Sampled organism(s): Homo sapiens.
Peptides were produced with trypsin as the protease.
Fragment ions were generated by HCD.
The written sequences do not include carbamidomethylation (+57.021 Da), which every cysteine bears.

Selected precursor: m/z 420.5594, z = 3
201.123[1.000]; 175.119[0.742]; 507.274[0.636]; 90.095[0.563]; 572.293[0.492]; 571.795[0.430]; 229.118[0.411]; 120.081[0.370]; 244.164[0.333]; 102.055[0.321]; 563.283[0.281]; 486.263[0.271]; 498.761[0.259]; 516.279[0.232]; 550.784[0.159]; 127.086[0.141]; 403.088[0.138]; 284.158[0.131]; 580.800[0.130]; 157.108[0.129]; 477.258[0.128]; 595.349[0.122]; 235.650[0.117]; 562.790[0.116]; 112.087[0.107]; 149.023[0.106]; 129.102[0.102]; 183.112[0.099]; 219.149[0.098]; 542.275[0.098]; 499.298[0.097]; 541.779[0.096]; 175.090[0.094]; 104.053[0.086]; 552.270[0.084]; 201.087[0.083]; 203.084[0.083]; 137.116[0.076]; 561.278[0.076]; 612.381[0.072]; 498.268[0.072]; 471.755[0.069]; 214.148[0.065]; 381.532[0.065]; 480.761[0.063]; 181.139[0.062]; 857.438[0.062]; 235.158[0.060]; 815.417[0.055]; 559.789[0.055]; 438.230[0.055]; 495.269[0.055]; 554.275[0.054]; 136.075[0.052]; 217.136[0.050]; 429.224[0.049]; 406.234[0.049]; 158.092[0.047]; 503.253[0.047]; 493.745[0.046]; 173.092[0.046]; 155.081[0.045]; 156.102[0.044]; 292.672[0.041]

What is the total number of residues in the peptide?
The peptide has 10 residues.

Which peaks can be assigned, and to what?
175.119 is y1 | 244.164 is y3++ | 480.761 is y7++ | 516.279 is y8++ | 580.800 is y9++ | 229.118 is b2 | 157.108 is y1-H2O | 158.092 is y1-NH3 | 235.650 is y3-NH3++ | 292.672 is y4-H2O++ | 406.234 is y6-H2O++ | 471.755 is y7-H2O++ | 507.274 is y8-H2O++ | 571.795 is y9-H2O++ | 572.293 is y9-NH3++ | 201.123 is a2 | 173.092 is internal EA-CO | 175.090 is internal AM-CO | 201.087 is internal EA | 203.084 is internal AM | 542.275 is internal NDRR | 102.055 is E immonium | 104.053 is M immonium | 112.087 is R-NH3 immonium

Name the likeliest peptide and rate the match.
VEAMLNDRRR (confidence 98%)

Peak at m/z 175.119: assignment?
The signal at m/z 175.119 is annotated y1: the last residue (R), charge 1+.

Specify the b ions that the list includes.
b2.

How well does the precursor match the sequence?
The mass error is -0.1 ppm, as the calculated m/z is 420.5594.

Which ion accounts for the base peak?
The peak at m/z 201.123 comes from a2, that is, the first 2 residues (VE), charge 1+, minus CO.